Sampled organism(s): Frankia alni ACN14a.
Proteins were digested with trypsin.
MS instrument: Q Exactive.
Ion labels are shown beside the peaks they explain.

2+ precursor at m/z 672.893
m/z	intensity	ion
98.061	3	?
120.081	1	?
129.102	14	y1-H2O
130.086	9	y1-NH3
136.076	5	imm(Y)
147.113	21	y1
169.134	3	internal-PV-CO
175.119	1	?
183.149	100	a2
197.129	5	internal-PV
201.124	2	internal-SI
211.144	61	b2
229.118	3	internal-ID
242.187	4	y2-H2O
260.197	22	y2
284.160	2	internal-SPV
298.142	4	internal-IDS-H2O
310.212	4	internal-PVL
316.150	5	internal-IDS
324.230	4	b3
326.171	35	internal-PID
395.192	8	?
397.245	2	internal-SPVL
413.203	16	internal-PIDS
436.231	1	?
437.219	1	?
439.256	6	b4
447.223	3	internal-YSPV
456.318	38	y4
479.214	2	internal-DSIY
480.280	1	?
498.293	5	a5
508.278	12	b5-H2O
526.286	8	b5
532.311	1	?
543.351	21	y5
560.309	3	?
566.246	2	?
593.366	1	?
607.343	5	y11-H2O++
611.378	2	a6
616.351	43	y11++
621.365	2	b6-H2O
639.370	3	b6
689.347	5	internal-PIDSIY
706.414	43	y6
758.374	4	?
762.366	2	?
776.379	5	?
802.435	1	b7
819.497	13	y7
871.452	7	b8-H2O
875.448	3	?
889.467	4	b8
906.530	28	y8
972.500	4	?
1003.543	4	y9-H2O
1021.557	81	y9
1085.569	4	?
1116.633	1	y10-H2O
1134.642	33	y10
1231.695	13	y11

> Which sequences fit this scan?
IPIDSIYSPVLK
Certainty: 99%

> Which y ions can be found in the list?
y1, y2, y4, y5, y6, y7, y8, y9, y10 and y11.

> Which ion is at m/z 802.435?
m/z 802.435 is assigned as b7, that is, the first 7 residues (IPIDSIY), charge 1+.

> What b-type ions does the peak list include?
b2, b3, b4, b5, b6, b7 and b8.